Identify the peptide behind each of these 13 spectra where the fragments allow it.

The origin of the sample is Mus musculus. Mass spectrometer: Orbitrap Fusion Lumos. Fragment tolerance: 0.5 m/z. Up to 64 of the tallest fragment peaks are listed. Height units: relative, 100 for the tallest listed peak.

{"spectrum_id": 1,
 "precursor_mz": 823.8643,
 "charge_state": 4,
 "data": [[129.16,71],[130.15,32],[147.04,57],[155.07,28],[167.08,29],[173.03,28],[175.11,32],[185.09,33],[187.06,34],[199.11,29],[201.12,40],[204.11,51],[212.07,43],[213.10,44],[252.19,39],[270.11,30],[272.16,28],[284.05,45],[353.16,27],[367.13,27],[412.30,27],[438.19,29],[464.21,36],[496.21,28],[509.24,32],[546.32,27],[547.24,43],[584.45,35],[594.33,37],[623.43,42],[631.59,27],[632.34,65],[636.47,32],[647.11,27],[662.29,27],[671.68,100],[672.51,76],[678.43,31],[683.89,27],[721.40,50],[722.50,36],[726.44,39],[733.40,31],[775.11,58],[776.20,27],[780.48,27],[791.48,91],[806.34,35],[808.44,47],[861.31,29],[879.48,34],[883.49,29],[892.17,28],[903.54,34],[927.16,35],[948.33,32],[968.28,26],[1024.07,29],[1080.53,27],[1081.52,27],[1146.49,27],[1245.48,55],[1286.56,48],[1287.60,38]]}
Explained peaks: no assignments
Rank 1: unknown

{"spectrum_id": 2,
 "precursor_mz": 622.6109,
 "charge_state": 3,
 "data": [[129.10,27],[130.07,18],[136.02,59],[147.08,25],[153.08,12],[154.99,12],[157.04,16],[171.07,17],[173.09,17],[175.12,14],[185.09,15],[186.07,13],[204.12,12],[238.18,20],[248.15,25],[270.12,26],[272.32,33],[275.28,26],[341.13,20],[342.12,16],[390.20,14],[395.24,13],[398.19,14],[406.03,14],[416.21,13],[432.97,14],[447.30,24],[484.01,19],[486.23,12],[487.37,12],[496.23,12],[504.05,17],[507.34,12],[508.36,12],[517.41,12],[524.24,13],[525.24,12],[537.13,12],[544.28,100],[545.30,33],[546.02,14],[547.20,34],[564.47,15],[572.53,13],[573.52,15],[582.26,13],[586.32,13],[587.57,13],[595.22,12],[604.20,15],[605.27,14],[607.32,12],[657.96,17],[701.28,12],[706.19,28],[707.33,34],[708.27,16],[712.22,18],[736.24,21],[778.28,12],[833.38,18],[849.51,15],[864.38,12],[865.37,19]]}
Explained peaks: 544.28: y6, 136.02: imm. Y, 707.33: y7, 545.30: y6 M+1, 129.10: y1-H2O, 275.28: y3, 147.08: y1, 447.30: y5, 865.37: y9, 484.01: y10 2+, 712.22: b6, 708.27: y7 M+1, 390.20: y4, 701.28: b7-H3PO4 or b13-H2O 2+, 204.12: y2, 778.28: y8
Rank 1: KTS(+79.97)LSDSTTSAYPGDAGK (outside chance, 25%) / KT(+79.97)SLSDSTTSAYPGDAGK (outside chance, 20%) / KTSLS(+79.97)DSTTSAYPGDAGK (outside chance, 15%) / KTSLSDS(+79.97)TTSAYPGDAGK (outside chance, 15%)

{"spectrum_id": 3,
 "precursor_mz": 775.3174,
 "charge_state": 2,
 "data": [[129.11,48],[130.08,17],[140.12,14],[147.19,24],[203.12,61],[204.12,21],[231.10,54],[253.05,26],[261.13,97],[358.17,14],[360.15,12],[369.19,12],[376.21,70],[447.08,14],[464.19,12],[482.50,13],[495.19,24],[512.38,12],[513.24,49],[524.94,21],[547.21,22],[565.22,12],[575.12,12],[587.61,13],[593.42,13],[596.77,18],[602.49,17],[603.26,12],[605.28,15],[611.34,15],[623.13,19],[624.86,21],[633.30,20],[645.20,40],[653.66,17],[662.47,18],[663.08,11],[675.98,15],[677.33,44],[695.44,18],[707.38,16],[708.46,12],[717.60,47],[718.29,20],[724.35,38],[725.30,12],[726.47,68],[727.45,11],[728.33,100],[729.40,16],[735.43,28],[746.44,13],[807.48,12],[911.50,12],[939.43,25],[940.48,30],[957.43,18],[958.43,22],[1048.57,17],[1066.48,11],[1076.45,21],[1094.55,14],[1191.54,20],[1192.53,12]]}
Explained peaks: 728.33: b6-H3PO4, 261.13: y3, 376.21: y4, 726.47: prec-H3PO4 2+, 203.12: a2, 231.10: b2, 513.24: y5, 129.11: y1-H2O, 645.20: b5, 724.35: y7, 939.43: b8-H3PO4, 147.19: y1, 495.19: y5-H2O, 624.86: b11-H3PO4 2+, 1076.45: b9-H3PO4, 204.12: y2, 1191.54: b10-H3PO4, 729.40: b6-H3PO4 M+1, 611.34: y11-H3PO4 2+, 675.98: y12-H3PO4 2+, 358.17: y4-H2O, 360.15: b3, 725.30: y7 M+1, 1192.53: b10-H3PO4 M+1
Rank 1: TEEERT(+79.97)PNHDGGK (secure, 99%)
PTMs: phosphorylation on T6; Precursor error: -0.2 ppm; Protein: Neural cell adhesion molecule 1 (Ncam1, P13595); Order taken from the database: T1-E2, E4-R5, P7-N8

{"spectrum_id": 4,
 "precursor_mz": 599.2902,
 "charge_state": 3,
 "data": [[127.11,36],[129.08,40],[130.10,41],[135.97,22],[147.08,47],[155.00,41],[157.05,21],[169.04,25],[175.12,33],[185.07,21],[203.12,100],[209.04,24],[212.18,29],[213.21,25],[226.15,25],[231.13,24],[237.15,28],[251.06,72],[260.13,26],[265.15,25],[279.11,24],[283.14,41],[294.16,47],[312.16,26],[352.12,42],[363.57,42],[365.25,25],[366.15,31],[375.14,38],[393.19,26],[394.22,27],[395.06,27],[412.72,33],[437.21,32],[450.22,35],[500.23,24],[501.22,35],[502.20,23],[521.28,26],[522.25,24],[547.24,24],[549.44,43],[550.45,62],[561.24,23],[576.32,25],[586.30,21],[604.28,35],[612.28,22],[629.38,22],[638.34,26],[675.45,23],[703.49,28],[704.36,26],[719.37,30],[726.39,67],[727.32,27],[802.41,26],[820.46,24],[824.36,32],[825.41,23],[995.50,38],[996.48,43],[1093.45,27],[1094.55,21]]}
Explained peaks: 726.39: y7-H3PO4, 147.08: y1, 996.48: y9, 352.12: b8 2+, 155.00: b2, 129.08: y1-H2O, 375.14: y3, 127.11: a2, 604.28: b7, 501.22: y5-H3PO4, 412.72: y7 2+, 824.36: y7, 212.18: b3, 703.49: b8, 1093.45: y10, 260.13: y2-H2O, 576.32: a7, 547.24: y10 2+, 586.30: b7-H2O
Rank 1: GPGVGVHVPATPQGS(+79.97)PMK (secure, 99%)
PTMs: phosphorylation on S15; Precursor error: -0.0 ppm; Protein: Tubulin-specific chaperone cofactor E-like protein (Tbcel, Q8C5W3); Order taken from the database: G1-P2, V4-H7, A10-T11, P12-S15, P16-M17

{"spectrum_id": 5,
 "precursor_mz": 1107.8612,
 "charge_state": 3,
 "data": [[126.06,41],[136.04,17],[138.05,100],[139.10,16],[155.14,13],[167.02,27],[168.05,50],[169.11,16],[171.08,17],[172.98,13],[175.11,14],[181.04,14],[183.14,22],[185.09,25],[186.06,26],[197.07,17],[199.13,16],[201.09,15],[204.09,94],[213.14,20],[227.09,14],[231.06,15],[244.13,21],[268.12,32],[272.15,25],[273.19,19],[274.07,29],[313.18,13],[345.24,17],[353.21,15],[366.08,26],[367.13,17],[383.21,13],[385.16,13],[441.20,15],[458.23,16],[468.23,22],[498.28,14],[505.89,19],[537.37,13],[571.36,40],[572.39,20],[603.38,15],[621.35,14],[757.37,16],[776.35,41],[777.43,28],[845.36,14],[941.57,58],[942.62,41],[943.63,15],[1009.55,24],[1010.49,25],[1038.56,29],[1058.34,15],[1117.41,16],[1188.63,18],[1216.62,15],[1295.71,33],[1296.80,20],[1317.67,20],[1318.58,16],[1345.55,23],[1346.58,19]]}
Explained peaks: no assignments
Rank 1: unknown

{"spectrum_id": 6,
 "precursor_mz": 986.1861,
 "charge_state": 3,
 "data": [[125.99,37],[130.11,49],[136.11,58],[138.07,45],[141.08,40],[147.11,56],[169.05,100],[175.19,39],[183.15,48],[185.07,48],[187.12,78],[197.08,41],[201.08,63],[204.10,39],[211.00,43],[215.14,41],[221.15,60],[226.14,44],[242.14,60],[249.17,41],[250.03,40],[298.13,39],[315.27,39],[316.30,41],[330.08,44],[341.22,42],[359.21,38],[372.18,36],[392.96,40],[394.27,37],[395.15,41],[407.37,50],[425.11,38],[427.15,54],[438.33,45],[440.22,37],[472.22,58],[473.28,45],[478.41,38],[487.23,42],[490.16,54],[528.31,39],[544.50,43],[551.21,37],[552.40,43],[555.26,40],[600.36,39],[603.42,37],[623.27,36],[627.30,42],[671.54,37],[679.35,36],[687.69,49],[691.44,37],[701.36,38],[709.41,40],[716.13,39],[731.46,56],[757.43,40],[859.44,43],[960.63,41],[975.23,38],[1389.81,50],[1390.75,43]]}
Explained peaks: no assignments
Rank 1: unidentified

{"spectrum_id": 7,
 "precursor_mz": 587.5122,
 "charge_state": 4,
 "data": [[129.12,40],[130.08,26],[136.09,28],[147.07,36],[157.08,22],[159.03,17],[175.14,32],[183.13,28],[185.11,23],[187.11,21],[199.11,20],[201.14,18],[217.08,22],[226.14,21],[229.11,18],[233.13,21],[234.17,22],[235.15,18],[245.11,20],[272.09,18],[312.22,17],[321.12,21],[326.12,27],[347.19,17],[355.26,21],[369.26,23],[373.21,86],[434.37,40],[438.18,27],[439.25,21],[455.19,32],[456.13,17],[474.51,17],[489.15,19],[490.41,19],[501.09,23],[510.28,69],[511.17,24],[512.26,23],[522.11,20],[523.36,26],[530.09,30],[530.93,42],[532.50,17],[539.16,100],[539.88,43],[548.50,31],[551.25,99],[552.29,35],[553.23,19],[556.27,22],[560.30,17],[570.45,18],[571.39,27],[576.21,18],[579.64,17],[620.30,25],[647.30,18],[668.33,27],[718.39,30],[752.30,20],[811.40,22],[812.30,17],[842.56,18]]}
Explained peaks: 551.25: b5, 129.12: y1-H2O, 434.37: y4, 147.07: y1, 552.29: b5 M+1, 548.50: y11-H3PO4 2+, 136.09: imm. Y, 438.18: b4, 668.33: y6, 571.39: y5, 620.30: a6, 217.08: y2-NH3, 234.17: y2, 811.40: b7, 321.12: y3
Rank 1: HQDGLPYIDDSPSSS(+79.97)PHLSSK (uncertain, 50%) / HQDGLPYIDDS(+79.97)PSSSPHLSSK (outside chance, 25%) / HQDGLPYIDDSPS(+79.97)SSPHLSSK (outside chance, 20%)
Protein: Breakpoint cluster region protein (Bcr, Q6PAJ1)

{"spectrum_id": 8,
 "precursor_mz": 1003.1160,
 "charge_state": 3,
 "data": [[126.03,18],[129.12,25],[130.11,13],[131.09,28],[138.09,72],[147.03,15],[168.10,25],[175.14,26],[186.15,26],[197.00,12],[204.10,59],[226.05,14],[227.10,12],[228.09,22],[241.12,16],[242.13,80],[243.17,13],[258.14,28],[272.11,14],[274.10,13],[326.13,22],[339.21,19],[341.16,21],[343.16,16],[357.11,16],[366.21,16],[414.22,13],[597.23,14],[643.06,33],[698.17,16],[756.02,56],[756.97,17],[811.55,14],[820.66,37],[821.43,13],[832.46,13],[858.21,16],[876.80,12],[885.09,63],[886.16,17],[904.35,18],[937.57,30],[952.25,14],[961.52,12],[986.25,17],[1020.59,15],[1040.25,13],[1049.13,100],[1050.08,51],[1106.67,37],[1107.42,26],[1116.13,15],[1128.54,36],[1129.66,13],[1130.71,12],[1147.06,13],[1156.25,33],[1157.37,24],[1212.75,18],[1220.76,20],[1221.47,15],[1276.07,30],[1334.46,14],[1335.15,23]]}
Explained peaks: no assignments
Rank 1: none found

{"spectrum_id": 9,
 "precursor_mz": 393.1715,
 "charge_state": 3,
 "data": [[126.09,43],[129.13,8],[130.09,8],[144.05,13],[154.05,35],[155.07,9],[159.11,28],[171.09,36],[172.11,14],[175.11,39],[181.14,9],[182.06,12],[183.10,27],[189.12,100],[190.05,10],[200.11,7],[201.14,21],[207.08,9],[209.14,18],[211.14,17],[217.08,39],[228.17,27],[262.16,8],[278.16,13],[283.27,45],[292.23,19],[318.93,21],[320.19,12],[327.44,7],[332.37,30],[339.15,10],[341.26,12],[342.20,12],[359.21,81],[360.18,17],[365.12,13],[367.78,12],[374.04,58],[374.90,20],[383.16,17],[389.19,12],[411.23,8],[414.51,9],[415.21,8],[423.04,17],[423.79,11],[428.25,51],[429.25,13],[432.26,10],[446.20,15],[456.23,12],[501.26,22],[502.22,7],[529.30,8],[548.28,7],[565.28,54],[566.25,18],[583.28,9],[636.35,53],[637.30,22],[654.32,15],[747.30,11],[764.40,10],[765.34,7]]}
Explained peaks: 359.21: y3, 175.11: y1, 292.23: y5 2+, 360.18: y3 M+1, 654.32: y6, 446.20: y4, 342.20: y3-NH3, 583.28: y5, 262.16: y2
Rank 1: S(+79.97)EVQAHSPSR (probable, 90%) / SEVQAHS(+79.97)PSR (outside chance, 5%)
PTMs: phosphorylation on S1; Precursor error: +0.2 ppm; Protein: Microtubule-associated protein 2 (Map2, P20357); Order taken from the database: S1-Q4

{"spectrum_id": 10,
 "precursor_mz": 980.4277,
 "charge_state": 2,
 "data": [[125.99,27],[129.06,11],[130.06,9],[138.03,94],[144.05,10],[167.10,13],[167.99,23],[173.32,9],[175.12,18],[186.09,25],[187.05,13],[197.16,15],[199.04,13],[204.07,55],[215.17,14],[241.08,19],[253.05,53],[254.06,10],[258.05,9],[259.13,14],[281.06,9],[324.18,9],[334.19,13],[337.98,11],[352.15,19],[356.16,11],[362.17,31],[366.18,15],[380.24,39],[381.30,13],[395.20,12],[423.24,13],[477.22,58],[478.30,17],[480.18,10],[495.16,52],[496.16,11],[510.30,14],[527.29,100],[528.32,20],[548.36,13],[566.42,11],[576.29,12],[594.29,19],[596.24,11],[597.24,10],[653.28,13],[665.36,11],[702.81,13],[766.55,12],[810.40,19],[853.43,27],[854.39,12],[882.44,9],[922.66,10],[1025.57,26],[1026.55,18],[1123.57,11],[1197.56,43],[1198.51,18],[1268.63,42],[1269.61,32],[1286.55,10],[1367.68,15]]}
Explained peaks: 527.29: y5, 477.22: b4-H2O, 495.16: b4, 1197.56: y13-H3PO4, 1268.63: y14-H3PO4, 380.24: b3, 1269.61: y14-H3PO4 M+1, 362.17: b3-H2O, 853.43: y9-H3PO4, 1025.57: y11-H3PO4, 528.32: y5 M+1, 594.29: b5, 810.40: y17-H3PO4 2+, 352.15: a3, 1198.51: y13-H3PO4 M+1, 1026.55: y11-H3PO4 M+1, 175.12: y1, 478.30: b4-H2O M+1, 1367.68: y15-H3PO4, 510.30: y5-NH3, 259.13: y2-NH3, 215.17: a2, 381.30: b3 M+1, 653.28: y7-H3PO4, 854.39: y9-H3PO4 M+1, 576.29: b5-H2O, 496.16: b4 M+1, 596.24: y6-H3PO4, 356.16: y3-NH3, 1123.57: y11, 665.36: b6
Rank 1: EIHDVAGDGDSLGS(+79.97)PGPTR (probable, 95%)
PTMs: phosphorylation on S14; Precursor error: +1.9 ppm; Protein: Centrosomal protein of 170 kDa protein B (Cep170b, Q80U49); Order taken from the database: E1-H3, G7-D8, G9-S14, P15-T18

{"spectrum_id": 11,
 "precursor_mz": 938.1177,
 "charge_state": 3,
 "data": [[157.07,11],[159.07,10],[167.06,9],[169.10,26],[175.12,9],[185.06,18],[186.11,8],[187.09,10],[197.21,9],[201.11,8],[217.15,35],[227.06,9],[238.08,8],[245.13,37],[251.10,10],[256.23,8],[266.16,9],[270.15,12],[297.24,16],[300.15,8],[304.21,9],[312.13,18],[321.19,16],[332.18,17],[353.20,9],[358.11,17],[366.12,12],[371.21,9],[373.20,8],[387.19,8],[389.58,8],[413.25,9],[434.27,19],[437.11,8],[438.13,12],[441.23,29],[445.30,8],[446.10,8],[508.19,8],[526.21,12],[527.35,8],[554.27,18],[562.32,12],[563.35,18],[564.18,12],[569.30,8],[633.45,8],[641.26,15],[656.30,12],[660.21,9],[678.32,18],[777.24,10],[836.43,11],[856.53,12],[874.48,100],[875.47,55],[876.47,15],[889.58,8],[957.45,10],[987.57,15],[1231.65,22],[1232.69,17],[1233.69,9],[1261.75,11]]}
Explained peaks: no assignments
Rank 1: none found

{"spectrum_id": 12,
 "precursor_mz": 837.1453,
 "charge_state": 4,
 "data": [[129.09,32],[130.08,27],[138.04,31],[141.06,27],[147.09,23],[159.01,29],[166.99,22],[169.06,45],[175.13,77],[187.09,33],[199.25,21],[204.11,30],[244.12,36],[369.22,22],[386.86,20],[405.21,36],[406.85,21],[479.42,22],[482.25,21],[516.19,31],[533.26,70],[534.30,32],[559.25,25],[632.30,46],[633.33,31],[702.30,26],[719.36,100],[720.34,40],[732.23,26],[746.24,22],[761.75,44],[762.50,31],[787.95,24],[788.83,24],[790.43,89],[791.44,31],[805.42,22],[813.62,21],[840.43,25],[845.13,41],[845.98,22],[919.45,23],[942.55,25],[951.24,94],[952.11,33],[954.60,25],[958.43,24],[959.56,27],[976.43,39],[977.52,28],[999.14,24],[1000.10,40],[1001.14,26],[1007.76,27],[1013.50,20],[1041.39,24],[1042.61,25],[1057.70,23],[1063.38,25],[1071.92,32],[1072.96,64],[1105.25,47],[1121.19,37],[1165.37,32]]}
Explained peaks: 719.36: y6, 951.24: b18-H3PO4 2+, 790.43: y7, 175.13: y1, 533.26: y4, 632.30: y5, 845.13: b16-H3PO4 2+, 720.34: y6 M+1, 1000.10: b18 2+, 976.43: y9, 1121.19: b20 2+, 405.21: y3, 534.30: y4 M+1, 1165.37: b22-H3PO4 2+, 791.44: y7 M+1, 977.52: y9 M+1, 1007.76: b19-H3PO4 2+, 702.30: y6-NH3, 954.60: b9, 840.43: b8, 942.55: b17 2+, 559.25: b5, 958.43: y9-H2O, 1041.39: b10, 919.45: y8, 1013.50: a10 or y27-H2O 3+
Rank 1: SDSLRPALNSPVERPS(+79.97)PDLEEGEASVQTER (favoured, 80%) / SDSLRPALNS(+79.97)PVERPSPDLEEGEASVQTER (outside chance, 15%)
Protein: E3 ubiquitin-protein ligase AMFR (Amfr, Q9R049)

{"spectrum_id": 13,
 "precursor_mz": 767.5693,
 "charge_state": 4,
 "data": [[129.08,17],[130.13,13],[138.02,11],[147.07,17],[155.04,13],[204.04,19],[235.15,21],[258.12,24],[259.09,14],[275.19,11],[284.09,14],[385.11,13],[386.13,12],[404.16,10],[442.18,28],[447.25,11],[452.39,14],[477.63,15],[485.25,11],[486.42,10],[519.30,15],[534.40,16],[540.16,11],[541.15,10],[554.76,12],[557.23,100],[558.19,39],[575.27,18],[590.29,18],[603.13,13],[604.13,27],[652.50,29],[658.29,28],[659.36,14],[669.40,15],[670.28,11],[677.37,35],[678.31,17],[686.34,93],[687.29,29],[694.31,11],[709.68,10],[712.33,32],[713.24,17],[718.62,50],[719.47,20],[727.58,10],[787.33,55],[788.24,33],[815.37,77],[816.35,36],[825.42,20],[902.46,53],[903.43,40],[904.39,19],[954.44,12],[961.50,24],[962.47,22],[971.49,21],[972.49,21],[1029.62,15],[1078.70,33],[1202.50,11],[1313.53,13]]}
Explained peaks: 557.23: b7, 686.34: b8, 815.37: b9, 787.33: a9, 903.43: y8, 558.19: b7 M+1, 816.35: b9 M+1, 677.37: y6, 1078.70: y18 2+, 687.29: b8 M+1, 442.18: b6, 658.29: a8, 972.49: y9-H3PO4, 904.39: y8 M+1, 590.29: y5, 147.07: y1, 678.31: y6 M+1, 519.30: y4, 1029.62: y18-H3PO4 2+, 452.39: y8 2+, 603.13: y15 3+, 385.11: b5, 1313.53: y22 2+, 485.25: b11 2+, 275.19: y2, 1202.50: y11-H3PO4, 404.16: y3
Rank 1: RGGGGGDEEPGEYQHIQTES(+79.97)PESADEQK (probable, 85%) / RGGGGGDEEPGEYQHIQT(+79.97)ESPESADEQK (outside chance, 10%)
PTMs: phosphorylation on S20; Precursor error: +0.2 ppm; Protein: A-kinase anchor protein 12 (Akap12, Q9WTQ5); Order taken from the database: R1-G5, E12-Y13, Q14-S20, P21-E22